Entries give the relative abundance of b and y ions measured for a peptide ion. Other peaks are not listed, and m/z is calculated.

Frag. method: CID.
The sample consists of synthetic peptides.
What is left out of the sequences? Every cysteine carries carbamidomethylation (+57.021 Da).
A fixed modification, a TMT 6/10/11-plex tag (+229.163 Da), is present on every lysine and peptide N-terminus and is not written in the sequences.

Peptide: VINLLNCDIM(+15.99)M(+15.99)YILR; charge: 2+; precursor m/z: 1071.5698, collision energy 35
442.3227 | 33% b2; 556.3656 | 33% b3; 669.4497 | 67% b4; 782.5338 | 100% b5; 896.5767 | 33% b6; 907.4541 | 100% y14++; 971.5052 | 67% y7; 1171.6343 | 100% b8

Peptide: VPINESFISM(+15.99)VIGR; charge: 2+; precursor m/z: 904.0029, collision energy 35
329.2386 | 47% b1; 345.2245 | 3% y3; 426.2914 | 2% b2; 444.2929 | 2% y4; 539.3754 | 4% b3; 577.7974 | 3% y10++; 591.3283 | 2% y5; 653.4184 | 3% b4
678.3604 | 5% y6; 739.8872 | 8% y13++; 782.4610 | 10% b5; 791.4444 | 3% y7; 869.4930 | 2% b6; 938.5128 | 3% y8; 1016.5614 | 5% b7; 1025.5448 | 8% y9
1129.6455 | 7% b8; 1154.5874 | 3% y10; 1216.6775 | 2% b9; 1268.6304 | 7% y11; 1363.7129 | 1% b10; 1462.7814 | 4% b11; 1478.7672 | 100% y13; 1575.8654 | 2% b12
1632.8868 | 2% b13

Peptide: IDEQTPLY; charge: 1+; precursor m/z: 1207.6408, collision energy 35
343.2543 | 2% b1; 392.2180 | 1% y3; 458.2812 | 35% b2; 587.3238 | 24% b3; 715.3824 | 54% b4; 816.4301 | 100% b5; 913.4828 | 5% b6; 1026.5669 | 53% b7

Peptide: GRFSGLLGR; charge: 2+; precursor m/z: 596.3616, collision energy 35
175.1190 | 26% y1; 229.6579 | 22% y4++; 232.1404 | 4% y2; 287.1917 | 7% b1; 301.6847 | 4% y6++; 345.2245 | 11% y3; 367.7110 | 4% b5++; 424.2530 | 11% b6++
443.2928 | 30% b2; 458.3085 | 11% y4; 480.7950 | 33% b7++; 509.3058 | 44% b8++; 515.3300 | 19% y5; 590.3612 | 26% b3; 602.3621 | 11% y6; 677.3932 | 4% b4
734.4147 | 7% b5; 749.4304 | 56% y7; 847.4988 | 22% b6; 905.5316 | 4% y8; 960.5828 | 19% b7; 1017.6043 | 100% b8

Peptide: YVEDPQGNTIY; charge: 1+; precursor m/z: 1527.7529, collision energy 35
492.3019 | 4% b2; 621.3445 | 9% b3; 736.3715 | 100% b4; 792.3887 | 12% y7; 961.4828 | 8% b6; 1018.5043 | 4% b7; 1132.5472 | 13% b8; 1233.5948 | 17% b9
1346.6790 | 32% b10

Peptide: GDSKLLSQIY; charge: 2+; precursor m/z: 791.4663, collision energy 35
402.2186 | 21% b2; 480.2999 | 13% b5++; 536.8420 | 30% b6++; 580.3580 | 17% b7++; 644.3873 | 100% b8++; 700.9293 | 87% b9++; 846.5085 | 2% b4; 959.5926 | 5% b5
1072.6766 | 7% b6; 1093.6819 | 1% y7; 1159.7087 | 4% b7; 1180.7139 | 20% y8; 1287.7672 | 1% b8

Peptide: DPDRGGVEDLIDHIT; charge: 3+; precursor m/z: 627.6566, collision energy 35
345.1971 | 36% b1; 370.2085 | 3% y3; 485.2354 | 3% y4; 527.7744 | 3% y9++; 528.2696 | 10% b8++; 556.2852 | 4% y10++; 557.2769 | 11% b3; 584.7958 | 4% y11++
585.7831 | 16% b9++; 598.3195 | 3% y5; 642.3251 | 8% b10++; 662.8464 | 8% y12++; 698.8671 | 18% b11++; 711.4036 | 4% y6; 756.3806 | 100% b12++; 768.8863 | 44% y14++
770.3994 | 10% b5; 824.9100 | 67% b13++; 826.4305 | 15% y7; 827.4209 | 1% b6; 881.4521 | 1% b14++; 955.4731 | 1% y8; 1168.5845 | 4% y11